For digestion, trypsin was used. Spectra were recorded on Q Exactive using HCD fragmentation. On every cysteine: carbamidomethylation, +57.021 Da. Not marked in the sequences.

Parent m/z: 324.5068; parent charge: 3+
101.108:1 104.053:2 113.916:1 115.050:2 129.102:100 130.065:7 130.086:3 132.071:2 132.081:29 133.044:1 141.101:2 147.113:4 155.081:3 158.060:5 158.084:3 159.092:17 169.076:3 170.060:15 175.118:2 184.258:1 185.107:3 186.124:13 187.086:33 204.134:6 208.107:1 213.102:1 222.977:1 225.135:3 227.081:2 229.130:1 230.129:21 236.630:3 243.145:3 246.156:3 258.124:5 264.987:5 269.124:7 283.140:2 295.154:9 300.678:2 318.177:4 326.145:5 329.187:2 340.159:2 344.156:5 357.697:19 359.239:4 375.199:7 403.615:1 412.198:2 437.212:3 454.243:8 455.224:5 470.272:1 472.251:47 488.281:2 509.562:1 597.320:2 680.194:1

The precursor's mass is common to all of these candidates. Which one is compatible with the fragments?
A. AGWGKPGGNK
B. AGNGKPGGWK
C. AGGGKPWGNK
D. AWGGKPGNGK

Answer: D

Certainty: very high
Peak annotations: 129.102: y(1)-H2O | 472.251: y(5) | 230.129: a(2) | 357.697: y(8)²⁺ | 159.092: Imm-W | 186.124: y(2)-H2O | 375.199: y(4) | 269.124: internal-PGN | 204.134: y(2) | 455.224: y(5)-NH3 | 326.145: internal-PGNG | 258.124: b(2) | 147.113: y(1) | 318.177: y(3) | 236.630: y(5)²⁺ | 130.086: y(1)-NH3 | 243.145: internal-GGK | 300.678: y(6)²⁺ | 329.187: y(7)²⁺ | 597.320: b(6) | 101.108: Imm-K